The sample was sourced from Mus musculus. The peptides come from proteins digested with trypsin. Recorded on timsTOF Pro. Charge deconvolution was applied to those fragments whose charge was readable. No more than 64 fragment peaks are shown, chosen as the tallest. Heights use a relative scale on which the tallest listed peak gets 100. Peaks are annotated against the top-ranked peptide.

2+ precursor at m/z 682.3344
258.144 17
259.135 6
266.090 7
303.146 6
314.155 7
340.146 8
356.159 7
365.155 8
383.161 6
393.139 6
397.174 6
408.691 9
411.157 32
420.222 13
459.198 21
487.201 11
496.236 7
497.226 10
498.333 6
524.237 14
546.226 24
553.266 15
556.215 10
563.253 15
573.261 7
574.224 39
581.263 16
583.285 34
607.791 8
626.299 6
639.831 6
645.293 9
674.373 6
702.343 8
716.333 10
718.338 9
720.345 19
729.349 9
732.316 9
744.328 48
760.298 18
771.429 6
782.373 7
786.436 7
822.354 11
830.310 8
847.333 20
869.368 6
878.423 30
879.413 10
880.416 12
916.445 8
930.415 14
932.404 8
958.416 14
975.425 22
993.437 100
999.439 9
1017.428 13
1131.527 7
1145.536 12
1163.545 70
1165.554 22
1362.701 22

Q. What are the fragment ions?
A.
993.437 y8
1163.545 y10
583.285 y4
975.425 y8-18
459.198 internal-GTHY
720.345 y5
258.144 b3
420.222 y3
1145.536 y10-18
497.226 y8(2+)

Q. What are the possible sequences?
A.
1. SLGIDGTHYWSK (99%)